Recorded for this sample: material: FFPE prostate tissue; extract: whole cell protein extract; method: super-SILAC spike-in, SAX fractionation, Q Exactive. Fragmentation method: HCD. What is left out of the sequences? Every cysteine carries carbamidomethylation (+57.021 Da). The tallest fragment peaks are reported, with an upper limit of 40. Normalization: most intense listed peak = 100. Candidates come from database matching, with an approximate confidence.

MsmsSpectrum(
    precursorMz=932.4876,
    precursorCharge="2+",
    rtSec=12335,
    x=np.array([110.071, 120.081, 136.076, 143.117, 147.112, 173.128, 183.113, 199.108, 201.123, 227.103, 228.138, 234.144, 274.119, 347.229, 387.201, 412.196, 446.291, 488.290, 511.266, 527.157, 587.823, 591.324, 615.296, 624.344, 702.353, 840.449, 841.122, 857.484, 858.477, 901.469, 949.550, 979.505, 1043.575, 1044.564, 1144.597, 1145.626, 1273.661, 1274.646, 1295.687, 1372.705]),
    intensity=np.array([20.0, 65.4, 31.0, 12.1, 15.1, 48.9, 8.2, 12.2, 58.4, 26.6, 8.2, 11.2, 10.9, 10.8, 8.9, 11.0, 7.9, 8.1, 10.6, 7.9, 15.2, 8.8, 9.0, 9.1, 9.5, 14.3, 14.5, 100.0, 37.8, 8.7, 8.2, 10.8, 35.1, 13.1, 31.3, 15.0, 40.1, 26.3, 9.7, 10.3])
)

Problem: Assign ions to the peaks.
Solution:
y1: 147.112
y2: 234.144
y3: 347.229
y4: 446.291
y7: 857.484
y8: 1043.575
y9: 1144.597
y10: 1273.661
y11: 1372.705
b2: 201.123
b6: 591.324
y7-NH3: 840.449
b2-H2O: 183.113
b4-H2O: 387.201
b7-H2O: 702.353
a2: 173.128
internal PWQ: 412.196
internal PWQV: 511.266
F immonium: 120.081

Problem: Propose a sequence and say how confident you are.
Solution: SLFGSVETWPWQVLSK (confidence 99%)

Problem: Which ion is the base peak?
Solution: m/z 857.484 represents y7, namely the last 7 residues (PWQVLSK), charge 1+.

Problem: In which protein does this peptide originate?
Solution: Heme-binding protein 1 (HEBP1, Q9NRV9), residues 8 to 23.

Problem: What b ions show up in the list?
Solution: b2 and b6.

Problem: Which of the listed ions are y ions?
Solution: y1, y2, y3, y4, y7, y8, y9, y10 and y11.